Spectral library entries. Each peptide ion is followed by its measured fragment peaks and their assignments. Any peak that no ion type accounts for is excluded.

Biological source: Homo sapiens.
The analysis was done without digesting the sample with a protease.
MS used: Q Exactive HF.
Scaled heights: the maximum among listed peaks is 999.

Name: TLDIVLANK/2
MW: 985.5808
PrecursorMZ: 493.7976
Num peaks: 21
72.081 259 imm. V
74.060 250 a1
84.081 171 imm. K-NH3
86.097 565 imm. L/I
87.056 66 imm. N
101.108 85 imm. K
129.102 309 y1-H2O
130.087 54 y1-NH3
147.112 101 y1
187.143 999 a2
215.139 241 b2
244.131 44 y2-NH3
261.155 113 y2
328.185 125 internal DIV
330.165 101 b3
332.192 113 y3
441.270 60 internal LDIV
445.275 144 y4
544.344 110 y5
657.424 75 y6
772.455 330 y7
Match confidence: 99%